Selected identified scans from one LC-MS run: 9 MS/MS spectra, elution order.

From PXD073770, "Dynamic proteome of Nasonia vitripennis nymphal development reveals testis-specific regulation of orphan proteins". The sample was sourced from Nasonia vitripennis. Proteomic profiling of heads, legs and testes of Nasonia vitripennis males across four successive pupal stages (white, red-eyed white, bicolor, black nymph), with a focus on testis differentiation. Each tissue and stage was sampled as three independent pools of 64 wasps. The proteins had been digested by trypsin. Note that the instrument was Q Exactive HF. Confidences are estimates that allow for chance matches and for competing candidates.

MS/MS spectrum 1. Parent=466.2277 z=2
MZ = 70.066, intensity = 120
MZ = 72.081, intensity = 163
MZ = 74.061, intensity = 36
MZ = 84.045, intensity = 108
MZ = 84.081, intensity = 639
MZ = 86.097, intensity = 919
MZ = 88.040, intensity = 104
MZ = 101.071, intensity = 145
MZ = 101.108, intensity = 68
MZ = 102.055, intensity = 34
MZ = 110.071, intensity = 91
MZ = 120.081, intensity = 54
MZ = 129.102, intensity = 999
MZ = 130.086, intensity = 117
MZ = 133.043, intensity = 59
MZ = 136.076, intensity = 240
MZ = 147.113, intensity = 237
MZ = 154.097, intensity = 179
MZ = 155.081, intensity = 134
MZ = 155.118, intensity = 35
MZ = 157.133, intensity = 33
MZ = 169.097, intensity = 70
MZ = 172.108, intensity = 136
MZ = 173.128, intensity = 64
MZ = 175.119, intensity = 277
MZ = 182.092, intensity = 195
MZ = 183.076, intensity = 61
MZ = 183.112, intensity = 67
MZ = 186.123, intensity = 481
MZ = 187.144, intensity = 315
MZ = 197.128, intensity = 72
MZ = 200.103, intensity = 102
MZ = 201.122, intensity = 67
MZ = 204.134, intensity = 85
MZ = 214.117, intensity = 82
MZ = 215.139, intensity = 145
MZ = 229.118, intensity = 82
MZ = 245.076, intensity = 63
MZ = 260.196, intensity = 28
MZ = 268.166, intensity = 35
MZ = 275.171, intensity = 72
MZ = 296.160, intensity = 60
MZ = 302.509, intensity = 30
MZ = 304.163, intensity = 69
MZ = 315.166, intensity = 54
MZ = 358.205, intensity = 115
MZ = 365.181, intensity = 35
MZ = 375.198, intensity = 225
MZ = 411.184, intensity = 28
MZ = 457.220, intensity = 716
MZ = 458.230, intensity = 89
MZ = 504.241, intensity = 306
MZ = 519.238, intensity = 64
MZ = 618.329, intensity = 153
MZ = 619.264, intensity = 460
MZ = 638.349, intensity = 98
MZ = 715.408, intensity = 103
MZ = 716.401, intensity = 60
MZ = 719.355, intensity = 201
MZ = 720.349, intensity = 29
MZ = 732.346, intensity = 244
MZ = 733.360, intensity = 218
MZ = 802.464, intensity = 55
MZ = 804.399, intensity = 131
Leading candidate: QALDEAER, probability 99%
Peak assignments: 84.045 (immonium E-H2O), 86.097 (immonium L/I), 88.040 (immonium D), 101.071 (a1), 102.055 (immonium E), 172.108 (a2), 175.119 (y1), 182.092 (b2-H2O), 183.076 (b2-NH3), 200.103 (b2), 296.160 (b3-NH3), 304.163 (y2), 375.198 (y3), 411.184 (b4-NH3), 457.220 (p-H2O(2+)), 504.241 (y4), 619.264 (y5), 732.346 (y6)
Likely interfering peptide: NVTVEDAGK, 2+, precursor 466.74. Ions: 147.113 (y1), 204.134 (y2), 214.117 (b2), 275.171 (y3), 315.166 (b3), 519.238 (y5), 719.355 (y7)

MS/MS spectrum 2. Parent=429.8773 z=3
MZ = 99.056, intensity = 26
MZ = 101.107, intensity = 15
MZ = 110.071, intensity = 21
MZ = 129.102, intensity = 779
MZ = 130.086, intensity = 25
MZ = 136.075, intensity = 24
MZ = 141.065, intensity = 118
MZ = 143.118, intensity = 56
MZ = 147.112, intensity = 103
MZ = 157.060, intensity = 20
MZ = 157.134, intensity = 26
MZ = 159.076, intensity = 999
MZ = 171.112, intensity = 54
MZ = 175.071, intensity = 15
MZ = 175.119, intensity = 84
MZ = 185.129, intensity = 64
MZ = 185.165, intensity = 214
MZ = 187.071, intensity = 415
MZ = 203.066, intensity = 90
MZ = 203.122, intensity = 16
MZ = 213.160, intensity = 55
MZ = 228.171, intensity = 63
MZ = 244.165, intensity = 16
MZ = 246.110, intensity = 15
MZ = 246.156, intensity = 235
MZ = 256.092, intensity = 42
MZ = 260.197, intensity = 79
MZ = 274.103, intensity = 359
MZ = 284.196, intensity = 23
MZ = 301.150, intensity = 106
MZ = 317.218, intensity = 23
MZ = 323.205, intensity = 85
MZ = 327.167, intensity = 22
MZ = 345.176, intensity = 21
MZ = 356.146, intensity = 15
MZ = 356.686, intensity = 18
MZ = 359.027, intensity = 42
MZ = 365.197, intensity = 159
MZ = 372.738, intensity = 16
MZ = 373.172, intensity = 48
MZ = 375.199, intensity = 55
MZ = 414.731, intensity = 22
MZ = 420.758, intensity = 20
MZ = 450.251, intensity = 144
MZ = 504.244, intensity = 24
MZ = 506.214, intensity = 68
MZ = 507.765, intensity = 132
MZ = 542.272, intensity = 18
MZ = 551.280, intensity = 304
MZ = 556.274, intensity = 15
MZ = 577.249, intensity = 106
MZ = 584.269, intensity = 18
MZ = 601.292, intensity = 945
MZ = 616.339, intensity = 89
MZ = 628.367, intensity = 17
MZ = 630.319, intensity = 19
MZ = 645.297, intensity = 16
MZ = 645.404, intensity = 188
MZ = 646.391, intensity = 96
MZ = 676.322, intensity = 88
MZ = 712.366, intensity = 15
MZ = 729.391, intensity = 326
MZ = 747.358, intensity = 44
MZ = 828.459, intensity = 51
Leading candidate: DASDAVKPEEAR, probability 99%
Source protein: Apolipophorins (100120378, A0A7M7G5E8)
Organism: Nasonia vitripennis
Peak assignments: 101.107 (immonium K), 143.118 (int(AV-CO)), 159.076 (a2), 171.112 (int(AV)), 175.071 (int(SD-CO)), 175.119 (y1), 187.071 (b2), 203.066 (int(SD)), 228.171 (int(VK)), 246.110 (a3), 246.156 (y2), 256.092 (b3-H2O), 274.103 (b3), 301.150 (y5(2+)), 356.146 (int(PEE)), 356.686 (y6-NH3(2+)), 365.197 (y6(2+)), 373.172 (int(SDAV)), 375.199 (y3), 414.731 (y7(2+)), 450.251 (y8(2+)), 504.244 (y4), 507.765 (y9(2+)), 542.272 (y10-H2O(2+)), 551.280 (y10(2+)), 584.269 (y5-NH3), 601.292 (y5), 712.366 (y6-NH3), 729.391 (y6), 828.459 (y7)
Likely interfering peptide: LAVAGNC[Carbamidomethyl]R, 2+, precursor 430.72. Ions: 185.129 (b2), 284.196 (b3), 506.214 (y4), 577.249 (y5), 676.322 (y6), 747.358 (y7)

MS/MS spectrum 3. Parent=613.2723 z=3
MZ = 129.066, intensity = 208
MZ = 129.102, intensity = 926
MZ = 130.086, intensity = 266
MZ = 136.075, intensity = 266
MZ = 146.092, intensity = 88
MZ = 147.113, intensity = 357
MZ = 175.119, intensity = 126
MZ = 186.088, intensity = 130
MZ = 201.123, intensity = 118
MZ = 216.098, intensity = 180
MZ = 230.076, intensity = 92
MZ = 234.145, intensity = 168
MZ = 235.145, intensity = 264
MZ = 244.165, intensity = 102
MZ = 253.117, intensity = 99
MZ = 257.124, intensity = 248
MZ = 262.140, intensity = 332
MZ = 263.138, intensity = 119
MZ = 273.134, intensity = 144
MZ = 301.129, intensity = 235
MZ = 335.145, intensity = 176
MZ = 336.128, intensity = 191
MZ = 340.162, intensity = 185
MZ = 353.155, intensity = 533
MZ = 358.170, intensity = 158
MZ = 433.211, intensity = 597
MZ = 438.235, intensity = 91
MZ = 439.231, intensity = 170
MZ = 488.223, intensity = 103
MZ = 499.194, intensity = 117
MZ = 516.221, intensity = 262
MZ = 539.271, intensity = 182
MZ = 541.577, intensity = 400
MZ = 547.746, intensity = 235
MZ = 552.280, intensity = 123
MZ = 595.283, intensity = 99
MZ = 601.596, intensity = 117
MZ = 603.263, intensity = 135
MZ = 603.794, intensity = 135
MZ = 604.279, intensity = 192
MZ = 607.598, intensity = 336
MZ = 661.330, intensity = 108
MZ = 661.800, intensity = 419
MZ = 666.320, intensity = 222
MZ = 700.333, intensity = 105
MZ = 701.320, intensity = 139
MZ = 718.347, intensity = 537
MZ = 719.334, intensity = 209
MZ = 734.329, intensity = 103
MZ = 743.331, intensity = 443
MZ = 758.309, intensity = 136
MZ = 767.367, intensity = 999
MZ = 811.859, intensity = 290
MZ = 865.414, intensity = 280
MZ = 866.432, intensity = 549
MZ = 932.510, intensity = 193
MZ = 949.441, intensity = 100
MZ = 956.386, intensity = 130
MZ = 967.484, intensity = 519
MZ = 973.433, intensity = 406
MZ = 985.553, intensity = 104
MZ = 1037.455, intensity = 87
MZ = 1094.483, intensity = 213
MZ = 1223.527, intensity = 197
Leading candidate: TNHYVEGGDFGNREDK, probability 99%
Source protein: Large ribosomal subunit protein uL30 (100122272, A0A7M7QV56)
Organism: Nasonia vitripennis
Peak assignments: 129.102 (y1-H2O), 130.086 (y1-NH3), 136.075 (immonium Y), 147.113 (y1), 216.098 (b2), 230.076 (int(GGD)), 235.145 (int(YV-CO)), 262.140 (y2), 263.138 (int(YV)), 273.134 (int(HY-CO)), 301.129 (int(HY)), 335.145 (b3-H2O), 336.128 (b3-NH3), 353.155 (b3), 433.211 (y7(2+)), 488.223 (a4), 499.194 (b4-NH3), 516.221 (b4), 541.577 (y14(3+)), 547.746 (y10(2+)), 603.263 (y11-H2O(2+)), 607.598 (p-NH3(3+)), 661.330 (y5), 661.800 (y12(2+)), 700.333 (y6-H2O), 701.320 (y6-NH3), 718.347 (y6), 734.329 (y13-H2O(2+)), 743.331 (y13(2+)), 811.859 (y14(2+)), 865.414 (y7), 1037.455 (y9), 1094.483 (y10), 1223.527 (y11)
Likely interfering peptide: AGQTVTNNGFSK, 2+, precursor 612.30. Ions: 129.066 (b2), 234.145 (y2), 257.124 (b3), 358.170 (b4), 438.235 (y4), 552.280 (y5), 666.320 (y6), 767.367 (y7), 866.432 (y8), 967.484 (y9)

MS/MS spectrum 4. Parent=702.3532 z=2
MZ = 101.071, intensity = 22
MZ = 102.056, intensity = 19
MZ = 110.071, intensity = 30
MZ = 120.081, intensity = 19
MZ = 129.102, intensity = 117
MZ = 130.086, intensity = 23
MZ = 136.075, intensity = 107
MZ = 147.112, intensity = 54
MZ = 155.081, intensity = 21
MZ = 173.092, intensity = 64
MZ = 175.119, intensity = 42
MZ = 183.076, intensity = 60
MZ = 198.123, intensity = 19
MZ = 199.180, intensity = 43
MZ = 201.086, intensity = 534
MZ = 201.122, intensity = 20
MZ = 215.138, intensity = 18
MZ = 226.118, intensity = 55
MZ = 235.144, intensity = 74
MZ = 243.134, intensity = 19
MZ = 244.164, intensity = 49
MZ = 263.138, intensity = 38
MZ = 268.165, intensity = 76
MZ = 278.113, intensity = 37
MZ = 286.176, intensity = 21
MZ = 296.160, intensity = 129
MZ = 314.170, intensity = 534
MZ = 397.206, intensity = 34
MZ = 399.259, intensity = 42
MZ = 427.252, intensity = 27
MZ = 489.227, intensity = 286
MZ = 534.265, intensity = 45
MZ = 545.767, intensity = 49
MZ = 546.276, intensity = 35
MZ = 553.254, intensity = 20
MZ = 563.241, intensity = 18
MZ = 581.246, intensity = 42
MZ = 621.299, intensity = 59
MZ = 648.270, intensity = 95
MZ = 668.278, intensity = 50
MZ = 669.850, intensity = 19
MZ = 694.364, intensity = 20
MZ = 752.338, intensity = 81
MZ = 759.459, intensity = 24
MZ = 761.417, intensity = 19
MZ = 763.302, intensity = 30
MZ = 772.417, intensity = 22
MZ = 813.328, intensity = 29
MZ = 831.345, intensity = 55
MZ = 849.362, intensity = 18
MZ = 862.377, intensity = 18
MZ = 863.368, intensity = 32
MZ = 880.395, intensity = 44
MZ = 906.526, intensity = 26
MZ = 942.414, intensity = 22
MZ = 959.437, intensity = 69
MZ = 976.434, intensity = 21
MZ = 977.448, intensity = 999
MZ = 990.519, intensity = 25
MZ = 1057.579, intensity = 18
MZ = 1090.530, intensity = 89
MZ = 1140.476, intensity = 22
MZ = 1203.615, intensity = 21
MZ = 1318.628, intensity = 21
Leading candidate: EALLPQMSHSYK, probability 99%
Source protein: GTP cyclohydrolase 1 (100121765, A0A7M7TD10)
Organism: Nasonia vitripennis
Peak assignments: 101.071 (immonium Q), 102.056 (a1), 110.071 (immonium H), 129.102 (y1-H2O), 130.086 (y1-NH3), 136.075 (immonium Y), 147.112 (y1), 173.092 (a2), 183.076 (b2-H2O), 198.123 (int(PQ-CO)), 201.086 (b2), 226.118 (int(PQ)), 286.176 (a3), 296.160 (b3-H2O), 314.170 (b3), 397.206 (y3), 399.259 (a4), 427.252 (b4), 489.227 (y8(2+)), 534.265 (y4), 545.767 (y9(2+)), 581.246 (int(PQMSH)), 621.299 (y5), 668.278 (int(PQMSHS)), 752.338 (y6), 862.377 (y7-H2O), 863.368 (y7-NH3), 880.395 (y7), 959.437 (y8-H2O), 977.448 (y8), 1090.530 (y9), 1203.615 (y10)

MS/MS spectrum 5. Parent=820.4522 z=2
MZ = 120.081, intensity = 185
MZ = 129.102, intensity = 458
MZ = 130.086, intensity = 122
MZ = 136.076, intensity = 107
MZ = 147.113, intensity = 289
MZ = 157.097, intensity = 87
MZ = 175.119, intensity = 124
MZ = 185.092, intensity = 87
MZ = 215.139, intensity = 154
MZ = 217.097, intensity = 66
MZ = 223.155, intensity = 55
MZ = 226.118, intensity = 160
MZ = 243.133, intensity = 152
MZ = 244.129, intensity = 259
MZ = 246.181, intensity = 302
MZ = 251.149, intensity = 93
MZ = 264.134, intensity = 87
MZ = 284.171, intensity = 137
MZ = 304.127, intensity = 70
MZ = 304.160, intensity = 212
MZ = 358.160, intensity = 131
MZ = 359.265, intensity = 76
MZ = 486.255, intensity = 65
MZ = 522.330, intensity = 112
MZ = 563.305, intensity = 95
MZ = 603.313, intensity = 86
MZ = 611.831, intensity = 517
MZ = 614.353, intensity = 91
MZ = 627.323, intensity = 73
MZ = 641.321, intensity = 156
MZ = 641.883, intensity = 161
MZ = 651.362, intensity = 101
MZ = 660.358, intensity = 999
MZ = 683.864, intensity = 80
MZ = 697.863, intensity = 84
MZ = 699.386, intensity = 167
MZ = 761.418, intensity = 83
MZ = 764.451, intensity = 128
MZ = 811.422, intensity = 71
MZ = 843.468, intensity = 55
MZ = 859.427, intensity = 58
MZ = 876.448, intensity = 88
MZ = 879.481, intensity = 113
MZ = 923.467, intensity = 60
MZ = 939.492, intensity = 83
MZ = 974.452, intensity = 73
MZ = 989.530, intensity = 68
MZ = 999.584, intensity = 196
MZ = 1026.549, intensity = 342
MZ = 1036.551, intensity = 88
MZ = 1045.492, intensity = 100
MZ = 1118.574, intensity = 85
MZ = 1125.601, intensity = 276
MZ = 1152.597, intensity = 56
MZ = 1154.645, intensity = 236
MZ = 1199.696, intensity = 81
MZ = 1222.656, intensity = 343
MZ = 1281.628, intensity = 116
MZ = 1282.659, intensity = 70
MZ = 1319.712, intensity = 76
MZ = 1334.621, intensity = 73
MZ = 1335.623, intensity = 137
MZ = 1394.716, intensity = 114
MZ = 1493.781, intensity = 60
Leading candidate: LEDKKFDIEYIVK, probability 99%
Peak assignments: 120.081 (immonium F), 129.102 (y1-H2O), 130.086 (y1-NH3), 136.076 (immonium Y), 147.113 (y1), 215.139 (a2), 243.133 (b2), 244.129 (int(DK)), 246.181 (y2), 358.160 (b3), 359.265 (y3), 486.255 (b4), 522.330 (y4), 614.353 (b5), 641.321 (b10(2+)), 697.863 (b11(2+)), 699.386 (y11(2+)), 761.418 (b6), 764.451 (y6), 876.448 (b7), 879.481 (y7), 989.530 (b8), 1026.549 (y8), 1118.574 (b9), 1154.645 (y9), 1281.628 (b10), 1394.716 (b11), 1493.781 (b12)
Likely interfering peptide: FSSPPPNAAEFVIHK, 2+, precursor 820.92. Ions: 284.171 (y2), 843.468 (y7), 1125.601 (y10), 1222.656 (y11), 1319.712 (y12)

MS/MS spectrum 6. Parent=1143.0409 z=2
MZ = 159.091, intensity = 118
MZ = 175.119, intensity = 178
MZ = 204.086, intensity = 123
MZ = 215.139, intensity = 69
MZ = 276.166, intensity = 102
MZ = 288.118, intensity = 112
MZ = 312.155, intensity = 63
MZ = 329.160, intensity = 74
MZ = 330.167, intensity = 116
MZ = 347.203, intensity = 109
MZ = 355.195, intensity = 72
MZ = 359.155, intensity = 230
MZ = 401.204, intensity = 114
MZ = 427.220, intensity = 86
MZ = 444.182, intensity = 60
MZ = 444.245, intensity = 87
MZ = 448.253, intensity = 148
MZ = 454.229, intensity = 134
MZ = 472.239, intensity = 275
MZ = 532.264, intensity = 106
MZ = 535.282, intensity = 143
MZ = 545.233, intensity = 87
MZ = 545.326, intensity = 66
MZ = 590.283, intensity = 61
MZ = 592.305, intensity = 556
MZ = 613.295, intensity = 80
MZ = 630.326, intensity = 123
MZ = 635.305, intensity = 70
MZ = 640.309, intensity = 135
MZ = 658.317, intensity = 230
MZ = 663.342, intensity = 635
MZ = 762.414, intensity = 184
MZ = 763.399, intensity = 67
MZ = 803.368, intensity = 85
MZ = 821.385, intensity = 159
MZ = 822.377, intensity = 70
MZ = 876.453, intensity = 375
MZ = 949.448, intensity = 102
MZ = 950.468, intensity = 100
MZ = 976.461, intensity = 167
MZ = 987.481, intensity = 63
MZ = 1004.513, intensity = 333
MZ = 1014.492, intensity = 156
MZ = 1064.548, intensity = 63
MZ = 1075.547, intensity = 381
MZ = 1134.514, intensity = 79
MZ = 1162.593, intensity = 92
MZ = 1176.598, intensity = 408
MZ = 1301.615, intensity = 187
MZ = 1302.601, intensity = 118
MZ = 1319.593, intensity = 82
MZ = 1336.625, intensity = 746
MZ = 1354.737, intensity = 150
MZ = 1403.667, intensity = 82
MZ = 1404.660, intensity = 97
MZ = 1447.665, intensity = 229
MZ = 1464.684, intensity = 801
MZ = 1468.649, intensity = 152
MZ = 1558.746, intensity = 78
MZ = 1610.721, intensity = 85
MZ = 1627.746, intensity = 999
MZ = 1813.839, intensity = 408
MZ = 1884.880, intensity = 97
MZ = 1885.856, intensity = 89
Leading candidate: LTDAAWYQC[Carbamidomethyl]TAQNVAGSTATR, probability 90%
Peak assignments: 159.091 (immonium W), 175.119 (y1), 215.139 (b2), 276.166 (y2), 288.118 (int(TDA)), 312.155 (b3-H2O), 329.160 (int(AAW)), 330.167 (b3), 347.203 (y3), 359.155 (int(TDAA)), 401.204 (b4), 444.245 (a5), 448.253 (y4), 454.229 (b5-H2O), 472.239 (b5), 535.282 (y5), 592.305 (y6), 630.326 (a6), 640.309 (b6-H2O), 658.317 (b6), 663.342 (y7), 762.414 (y8), 803.368 (b7-H2O), 821.385 (b7), 876.453 (y9), 949.448 (b8), 987.481 (y10-NH3), 1004.513 (y10), 1075.547 (y11), 1134.514 (p-NH3(2+)), 1176.598 (y12), 1319.593 (y13-NH3), 1336.625 (y13), 1447.665 (y14-NH3), 1464.684 (y14), 1610.721 (y15-NH3), 1627.746 (y15), 1813.839 (y16), 1884.880 (y17)

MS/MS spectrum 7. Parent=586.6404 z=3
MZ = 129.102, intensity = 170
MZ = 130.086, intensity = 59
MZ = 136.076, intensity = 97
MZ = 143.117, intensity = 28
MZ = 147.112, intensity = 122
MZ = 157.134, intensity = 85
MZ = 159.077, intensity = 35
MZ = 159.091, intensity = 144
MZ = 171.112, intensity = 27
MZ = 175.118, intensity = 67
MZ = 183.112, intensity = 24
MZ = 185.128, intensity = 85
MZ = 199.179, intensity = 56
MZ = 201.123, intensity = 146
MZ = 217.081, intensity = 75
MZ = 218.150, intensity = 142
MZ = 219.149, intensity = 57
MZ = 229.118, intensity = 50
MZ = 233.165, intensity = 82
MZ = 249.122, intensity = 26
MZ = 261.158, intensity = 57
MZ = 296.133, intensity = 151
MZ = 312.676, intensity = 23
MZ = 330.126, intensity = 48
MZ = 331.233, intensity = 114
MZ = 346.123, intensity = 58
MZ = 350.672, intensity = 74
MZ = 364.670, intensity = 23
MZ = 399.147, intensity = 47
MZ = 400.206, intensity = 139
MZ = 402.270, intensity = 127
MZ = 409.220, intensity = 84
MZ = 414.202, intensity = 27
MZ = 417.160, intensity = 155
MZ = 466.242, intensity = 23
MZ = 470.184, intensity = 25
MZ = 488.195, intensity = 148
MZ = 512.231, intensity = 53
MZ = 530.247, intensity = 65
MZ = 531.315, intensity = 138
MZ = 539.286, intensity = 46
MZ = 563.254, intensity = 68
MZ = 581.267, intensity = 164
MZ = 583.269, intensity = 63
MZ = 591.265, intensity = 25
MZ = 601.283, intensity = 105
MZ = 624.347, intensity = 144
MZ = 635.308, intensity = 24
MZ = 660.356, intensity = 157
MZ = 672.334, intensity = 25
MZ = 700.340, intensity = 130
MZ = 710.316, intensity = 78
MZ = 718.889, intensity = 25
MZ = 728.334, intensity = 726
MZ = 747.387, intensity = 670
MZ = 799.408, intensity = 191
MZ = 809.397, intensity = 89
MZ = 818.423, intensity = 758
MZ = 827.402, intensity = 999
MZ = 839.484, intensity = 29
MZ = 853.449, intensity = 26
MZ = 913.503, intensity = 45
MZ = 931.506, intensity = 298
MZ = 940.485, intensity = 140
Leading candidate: TGHIGDFVIASEEAIAK, probability 99%
Source protein: Alanine--tRNA ligase (A0A7M7QGL2)
Organism: Nasonia vitripennis
Peak assignments: 129.102 (y1-H2O), 130.086 (y1-NH3), 143.117 (int(IG-CO)), 147.112 (y1), 157.134 (int(IA-CO)), 159.077 (b2), 171.112 (int(IG)), 185.128 (int(IA)), 201.123 (y2-NH3), 217.081 (int(SE)), 218.150 (y2), 296.133 (b3), 330.126 (int(EEA)), 331.233 (y3), 346.123 (int(SEE)), 364.670 (b7(2+)), 402.270 (y4), 409.220 (b4), 414.202 (b8(2+)), 417.160 (int(ASEE)), 466.242 (b5), 531.315 (y5), 563.254 (b6-H2O), 581.267 (b6), 660.356 (y6), 700.340 (a7), 710.316 (b7-H2O), 728.334 (b7), 747.387 (y7), 799.408 (a8), 809.397 (b8-H2O), 818.423 (y8), 827.402 (b8), 913.503 (y9-H2O), 931.506 (y9), 940.485 (b9)

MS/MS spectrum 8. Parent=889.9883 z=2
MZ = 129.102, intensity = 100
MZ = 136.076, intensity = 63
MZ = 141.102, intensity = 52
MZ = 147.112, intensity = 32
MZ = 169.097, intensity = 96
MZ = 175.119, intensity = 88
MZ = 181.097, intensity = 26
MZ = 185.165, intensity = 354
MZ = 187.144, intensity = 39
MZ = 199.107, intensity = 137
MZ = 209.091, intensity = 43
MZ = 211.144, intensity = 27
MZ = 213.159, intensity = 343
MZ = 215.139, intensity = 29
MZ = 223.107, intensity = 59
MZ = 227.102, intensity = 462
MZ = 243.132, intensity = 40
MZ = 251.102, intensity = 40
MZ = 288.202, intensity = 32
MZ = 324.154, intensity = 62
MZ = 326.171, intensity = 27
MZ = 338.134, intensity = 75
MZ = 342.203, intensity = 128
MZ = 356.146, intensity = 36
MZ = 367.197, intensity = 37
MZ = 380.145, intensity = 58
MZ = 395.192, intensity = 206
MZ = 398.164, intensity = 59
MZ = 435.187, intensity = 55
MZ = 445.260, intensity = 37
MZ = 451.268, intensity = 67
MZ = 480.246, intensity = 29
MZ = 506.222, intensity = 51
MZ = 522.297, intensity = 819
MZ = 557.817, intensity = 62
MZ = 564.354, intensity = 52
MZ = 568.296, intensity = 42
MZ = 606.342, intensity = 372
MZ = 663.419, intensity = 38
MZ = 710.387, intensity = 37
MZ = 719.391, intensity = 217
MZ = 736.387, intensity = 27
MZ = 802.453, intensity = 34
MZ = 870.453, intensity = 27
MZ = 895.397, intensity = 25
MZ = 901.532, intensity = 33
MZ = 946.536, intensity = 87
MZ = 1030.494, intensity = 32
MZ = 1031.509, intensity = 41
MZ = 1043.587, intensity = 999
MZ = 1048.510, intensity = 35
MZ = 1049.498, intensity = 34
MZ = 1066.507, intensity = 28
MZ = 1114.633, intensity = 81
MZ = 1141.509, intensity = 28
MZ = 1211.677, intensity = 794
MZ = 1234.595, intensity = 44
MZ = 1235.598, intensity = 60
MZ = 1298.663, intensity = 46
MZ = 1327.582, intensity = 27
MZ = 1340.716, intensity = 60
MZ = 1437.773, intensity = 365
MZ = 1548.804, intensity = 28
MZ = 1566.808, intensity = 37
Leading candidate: VIEPEPAPGPEVIYLR, probability 99%
Peak assignments: 136.076 (immonium Y), 141.102 (int(PA-CO)), 169.097 (int(PA)), 175.119 (y1), 185.165 (a2), 199.107 (int(EP-CO)), 209.091 (int(EP-H2O)), 213.159 (b2), 215.139 (int(IE-CO)), 227.102 (int(EP)), 243.132 (int(IE)), 288.202 (y2), 324.154 (int(PEP)), 326.171 (int(PEV)), 338.134 (int(EPE-H2O)), 342.203 (b3), 356.146 (int(EPE)), 395.192 (int(PEPA)), 451.268 (y3), 480.246 (int(PGPEV)), 522.297 (y9(2+)), 557.817 (y10(2+)), 564.354 (y4), 568.296 (b5), 606.342 (y11(2+)), 663.419 (y5), 710.387 (y13-H2O(2+)), 719.391 (y13(2+)), 736.387 (b7), 946.536 (y8), 1043.587 (y9), 1114.633 (y10), 1211.677 (y11), 1340.716 (y12), 1437.773 (y13), 1548.804 (y14-H2O), 1566.808 (y14)

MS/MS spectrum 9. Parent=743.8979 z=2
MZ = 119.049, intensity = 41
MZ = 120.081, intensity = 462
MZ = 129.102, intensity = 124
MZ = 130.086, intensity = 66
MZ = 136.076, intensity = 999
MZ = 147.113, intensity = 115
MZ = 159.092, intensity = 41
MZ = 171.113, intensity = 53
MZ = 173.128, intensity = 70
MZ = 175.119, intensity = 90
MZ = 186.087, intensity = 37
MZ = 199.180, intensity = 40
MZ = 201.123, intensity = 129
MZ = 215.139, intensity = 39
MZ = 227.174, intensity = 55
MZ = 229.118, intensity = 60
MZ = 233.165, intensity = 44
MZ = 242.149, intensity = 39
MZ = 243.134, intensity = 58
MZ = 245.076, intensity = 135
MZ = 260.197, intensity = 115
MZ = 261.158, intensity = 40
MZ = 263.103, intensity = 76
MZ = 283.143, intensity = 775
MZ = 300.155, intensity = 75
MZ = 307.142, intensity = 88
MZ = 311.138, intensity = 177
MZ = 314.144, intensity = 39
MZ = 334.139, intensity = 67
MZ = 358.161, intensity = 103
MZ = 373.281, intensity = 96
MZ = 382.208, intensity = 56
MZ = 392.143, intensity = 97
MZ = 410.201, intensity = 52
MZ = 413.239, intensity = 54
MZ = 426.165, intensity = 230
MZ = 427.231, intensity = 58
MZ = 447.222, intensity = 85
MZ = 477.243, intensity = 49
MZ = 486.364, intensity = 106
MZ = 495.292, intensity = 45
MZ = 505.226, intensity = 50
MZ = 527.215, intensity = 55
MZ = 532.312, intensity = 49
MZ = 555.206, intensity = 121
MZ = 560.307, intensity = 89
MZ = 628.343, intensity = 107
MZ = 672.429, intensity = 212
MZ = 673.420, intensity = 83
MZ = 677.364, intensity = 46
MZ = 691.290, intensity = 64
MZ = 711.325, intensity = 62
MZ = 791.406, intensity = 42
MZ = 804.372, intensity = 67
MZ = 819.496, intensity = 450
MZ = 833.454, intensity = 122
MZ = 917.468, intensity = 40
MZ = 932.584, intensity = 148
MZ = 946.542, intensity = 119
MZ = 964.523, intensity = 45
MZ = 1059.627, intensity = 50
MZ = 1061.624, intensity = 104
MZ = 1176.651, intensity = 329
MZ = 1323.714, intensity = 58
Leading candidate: YFDEIFGELLLK, probability 99%
Peak assignments: 120.081 (immonium F), 129.102 (y1-H2O), 130.086 (y1-NH3), 136.076 (immonium Y), 147.113 (y1), 199.180 (int(LL-CO)), 215.139 (int(EI-CO)), 227.174 (int(LL)), 233.165 (int(IF-CO)), 243.134 (int(EI)), 245.076 (int(DE)), 260.197 (y2), 261.158 (int(IF)), 263.103 (int(FD)), 283.143 (a2), 300.155 (int(GEL)), 311.138 (b2), 334.139 (int(FGE)), 358.161 (int(DEI)), 373.281 (y3), 392.143 (int(FDE)), 413.239 (int(GELL)), 426.165 (b3), 447.222 (int(EIFG)), 486.364 (y4), 505.226 (int(FDEI)), 527.215 (a4), 555.206 (b4), 672.429 (y6), 819.496 (y7), 932.584 (y8), 1061.624 (y9), 1176.651 (y10), 1323.714 (y11)